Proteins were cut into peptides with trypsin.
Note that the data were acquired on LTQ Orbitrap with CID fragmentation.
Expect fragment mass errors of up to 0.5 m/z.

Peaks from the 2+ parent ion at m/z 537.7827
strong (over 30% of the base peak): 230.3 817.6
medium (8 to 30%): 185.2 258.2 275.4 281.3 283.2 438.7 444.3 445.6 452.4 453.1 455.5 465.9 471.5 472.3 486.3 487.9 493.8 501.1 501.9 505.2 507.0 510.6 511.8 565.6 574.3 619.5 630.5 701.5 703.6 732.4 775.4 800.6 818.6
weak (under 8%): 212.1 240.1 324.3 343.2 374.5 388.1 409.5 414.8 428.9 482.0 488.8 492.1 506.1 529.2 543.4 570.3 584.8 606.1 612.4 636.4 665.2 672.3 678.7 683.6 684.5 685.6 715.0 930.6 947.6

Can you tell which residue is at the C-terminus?
The residue is lysine (K).

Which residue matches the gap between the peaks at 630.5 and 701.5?
The gap is 71.0, which matches alanine (A), residue mass 71.0.

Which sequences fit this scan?
#1 (cam)-SLNEEAVKK: 0.85
#2 none of these: 0.15

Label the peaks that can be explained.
{"230.3": "a2+", "240.1": "b2-H2O+", "258.2": "b2+", "275.4": "y2+", "374.5": "y3+", "409.5": "y7++", "445.6": "y4+", "465.9": "y8++", "574.3": "y5+", "612.4": "b5-H2O+", "630.5": "b5+", "685.6": "y6-H2O+", "701.5": "b6+", "703.6": "y6+", "800.6": "b7+ or y7-NH3+", "817.6": "y7+", "818.6": "y7+ iso1", "930.6": "y8+"}